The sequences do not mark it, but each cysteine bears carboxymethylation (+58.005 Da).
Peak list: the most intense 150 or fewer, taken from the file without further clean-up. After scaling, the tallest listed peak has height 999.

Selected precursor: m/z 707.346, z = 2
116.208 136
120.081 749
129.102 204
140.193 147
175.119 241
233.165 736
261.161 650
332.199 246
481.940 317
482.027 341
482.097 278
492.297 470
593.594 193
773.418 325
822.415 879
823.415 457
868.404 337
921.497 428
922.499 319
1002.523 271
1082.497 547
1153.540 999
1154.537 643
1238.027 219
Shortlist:
- FLACVSQDGFLR, probability 99%
PTMs: only the fixed ones
Formula: C63H96N16O19S
Monoisotopic mass: 1412.6758 Da
Matched intensity: 73%
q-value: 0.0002
From protein: WD repeat-containing protein 20 (WDR20, Q8TBZ3)
Position in protein: 234-245
Measured neutral mass: 1412.677 Da
Stretches of unproven order: F1-L2, S6-D8, G9-L11
Interpreted peaks: 1153.540 -> y(10), 822.415 -> y(7), 120.081 -> immonium F, 233.165 -> a(2), 261.161 -> b(2), 1154.537 -> y(10) isotope, 1082.497 -> y(9), 492.297 -> y(4), 823.415 -> y(7) isotope, 921.497 -> y(8), 922.499 -> y(8) isotope, 332.199 -> b(3), 175.119 -> y(1)

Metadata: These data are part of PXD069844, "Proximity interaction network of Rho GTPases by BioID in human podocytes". Sample organism: Homo sapiens. Recorded for this sample: material: immortalized podocytes, streptavidin pulldown; treatment: BioID bait Rac1; genotype: nucleotide-free mutant. Protease: trypsin. What were the spectra measured on? Orbitrap Fusion.